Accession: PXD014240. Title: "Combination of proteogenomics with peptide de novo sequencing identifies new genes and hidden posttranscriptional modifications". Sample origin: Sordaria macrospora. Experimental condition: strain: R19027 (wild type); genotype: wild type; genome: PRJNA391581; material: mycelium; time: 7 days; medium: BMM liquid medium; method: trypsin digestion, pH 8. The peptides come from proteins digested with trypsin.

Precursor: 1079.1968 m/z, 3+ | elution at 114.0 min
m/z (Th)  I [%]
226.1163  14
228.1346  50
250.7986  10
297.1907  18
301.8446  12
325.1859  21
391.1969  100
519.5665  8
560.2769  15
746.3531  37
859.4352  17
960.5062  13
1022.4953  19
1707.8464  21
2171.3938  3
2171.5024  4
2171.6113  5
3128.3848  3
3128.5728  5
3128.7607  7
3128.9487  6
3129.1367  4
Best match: NIYIPGAVPLPDSDLSLM(ox)DWYLWQQER [60%]
Marked peaks: [(391.1969, "b3"), (228.1346, "b2"), (746.3531, "y5"), (325.1859, "internal-PGAV"), (1022.4953, "y7"), (859.4352, "y6"), (560.2769, "y4"), (226.1163, "internal-PGA")]